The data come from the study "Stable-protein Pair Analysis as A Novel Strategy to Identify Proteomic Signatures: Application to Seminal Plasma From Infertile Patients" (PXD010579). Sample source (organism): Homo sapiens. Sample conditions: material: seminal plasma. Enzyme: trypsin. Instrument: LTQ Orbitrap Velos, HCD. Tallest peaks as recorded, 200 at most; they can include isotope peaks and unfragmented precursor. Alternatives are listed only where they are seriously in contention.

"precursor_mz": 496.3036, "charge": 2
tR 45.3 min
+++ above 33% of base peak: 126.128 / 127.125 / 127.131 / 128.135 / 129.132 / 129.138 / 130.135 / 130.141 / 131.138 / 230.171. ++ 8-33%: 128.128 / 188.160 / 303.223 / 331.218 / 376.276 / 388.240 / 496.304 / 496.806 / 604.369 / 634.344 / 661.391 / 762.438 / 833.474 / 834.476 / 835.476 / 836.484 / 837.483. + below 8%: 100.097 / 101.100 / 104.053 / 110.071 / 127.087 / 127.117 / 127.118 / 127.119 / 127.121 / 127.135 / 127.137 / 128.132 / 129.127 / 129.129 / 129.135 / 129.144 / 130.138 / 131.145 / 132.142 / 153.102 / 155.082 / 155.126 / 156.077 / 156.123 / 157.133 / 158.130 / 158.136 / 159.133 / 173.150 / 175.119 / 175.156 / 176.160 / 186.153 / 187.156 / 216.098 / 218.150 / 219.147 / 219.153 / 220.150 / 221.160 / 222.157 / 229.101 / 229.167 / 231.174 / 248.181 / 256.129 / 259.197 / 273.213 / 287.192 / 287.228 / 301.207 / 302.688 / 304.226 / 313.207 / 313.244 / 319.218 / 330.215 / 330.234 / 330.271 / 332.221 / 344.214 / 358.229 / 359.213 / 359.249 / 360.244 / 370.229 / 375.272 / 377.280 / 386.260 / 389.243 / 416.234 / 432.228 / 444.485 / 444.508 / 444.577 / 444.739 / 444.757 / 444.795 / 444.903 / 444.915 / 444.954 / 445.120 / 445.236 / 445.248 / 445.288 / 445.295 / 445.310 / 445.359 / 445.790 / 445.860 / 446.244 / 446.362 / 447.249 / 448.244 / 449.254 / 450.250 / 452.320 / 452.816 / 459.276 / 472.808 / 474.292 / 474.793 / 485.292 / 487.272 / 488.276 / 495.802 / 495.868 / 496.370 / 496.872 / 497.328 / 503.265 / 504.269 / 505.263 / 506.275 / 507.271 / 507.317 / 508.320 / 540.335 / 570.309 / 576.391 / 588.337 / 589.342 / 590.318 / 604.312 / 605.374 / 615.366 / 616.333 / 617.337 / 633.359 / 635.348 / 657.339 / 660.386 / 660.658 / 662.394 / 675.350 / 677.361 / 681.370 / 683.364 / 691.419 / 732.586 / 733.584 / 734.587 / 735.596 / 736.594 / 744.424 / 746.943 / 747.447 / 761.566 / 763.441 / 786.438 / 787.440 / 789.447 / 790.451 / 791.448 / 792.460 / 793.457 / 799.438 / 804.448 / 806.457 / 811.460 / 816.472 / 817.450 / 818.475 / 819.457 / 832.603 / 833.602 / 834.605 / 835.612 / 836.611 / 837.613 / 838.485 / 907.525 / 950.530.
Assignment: [+229.1629]-GGFLGRR
P(correct): 0.75
Assigned peaks: {"175.119": "y1", "331.218": "y2", "388.240": "y3", "287.192": "b1", "344.214": "b2", "604.369": "b4", "661.391": "b5", "313.207": "y2-H2O", "370.229": "y3-H2O", "259.197": "a1", "496.304": "parent++", "230.171": "intact tag", "126.128": "tag reporter", "127.119": "tag reporter", "127.121": "tag reporter", "127.125": "tag reporter", "127.131": "tag reporter", "127.135": "tag reporter", "127.137": "tag reporter", "128.128": "tag reporter", "128.132": "tag reporter", "128.135": "tag reporter", "129.127": "tag reporter", "129.129": "tag reporter", "129.132": "tag reporter", "129.135": "tag reporter", "129.138": "tag reporter", "129.144": "tag reporter", "130.135": "tag reporter", "130.138": "tag reporter", "130.141": "tag reporter", "131.138": "tag reporter", "131.145": "tag reporter", "132.142": "tag reporter 13C", "231.174": "intact tag 13C", "332.221": "y2 13C", "389.243": "y3 13C", "496.806": "parent++ 13C", "605.374": "b4 13C", "662.394": "b5 13C"}